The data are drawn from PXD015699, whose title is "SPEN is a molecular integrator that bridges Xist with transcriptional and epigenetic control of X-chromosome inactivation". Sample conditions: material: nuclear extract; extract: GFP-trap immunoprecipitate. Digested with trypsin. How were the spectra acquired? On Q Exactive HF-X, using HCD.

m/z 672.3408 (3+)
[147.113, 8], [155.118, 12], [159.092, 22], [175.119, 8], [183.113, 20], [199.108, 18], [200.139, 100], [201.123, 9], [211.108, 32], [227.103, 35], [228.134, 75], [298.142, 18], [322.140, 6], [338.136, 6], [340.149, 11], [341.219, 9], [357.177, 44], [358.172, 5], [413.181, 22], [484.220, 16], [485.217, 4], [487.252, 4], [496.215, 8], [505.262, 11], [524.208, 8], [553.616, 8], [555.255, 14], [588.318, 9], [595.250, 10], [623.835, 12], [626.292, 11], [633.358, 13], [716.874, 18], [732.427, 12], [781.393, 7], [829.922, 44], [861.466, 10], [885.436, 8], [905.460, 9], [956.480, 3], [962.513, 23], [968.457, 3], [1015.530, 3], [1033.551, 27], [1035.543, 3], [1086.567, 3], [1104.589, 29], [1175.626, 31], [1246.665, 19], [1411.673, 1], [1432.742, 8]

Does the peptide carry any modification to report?
Nope.

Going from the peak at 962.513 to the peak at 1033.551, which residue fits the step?
The observed gap, 71.038, agrees with the residue mass of alanine (A), 71.037.

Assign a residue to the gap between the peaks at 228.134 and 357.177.
The gap equals 129.043 and corresponds to glutamate (E), which has a residue mass of 129.043.

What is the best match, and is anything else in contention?
NLEPEWAAAATEVKEQTK
Assignment confidence: confident
Next best: n/a

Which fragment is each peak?
- a2, 200.14
- b2, 228.13
- y15 2+, 829.92
- b3, 357.18
- int. EP, 227.10
- b2-NH3, 211.11
- y11, 1175.63
- y10, 1104.59
- y9, 1033.55
- y8, 962.51
- immonium W, 159.09
- int. PEW, 413.18
- y12, 1246.67
- y13 2+, 716.87
- int. EP-CO, 199.11
- int. PEWA, 484.22
- int. PEWAA, 555.26
- y5, 633.36
- y6, 732.43
- y12 2+, 623.84
- y4, 505.26
- b3-NH3, 340.15
- int. PEWAAA, 626.29
- y7, 861.47
- y11 2+, 588.32
- y1, 147.11
- y16-H2O 2+, 885.44
- y15 3+, 553.62
- y13, 1432.74
- y14 2+, 781.39
- y4-H2O, 487.25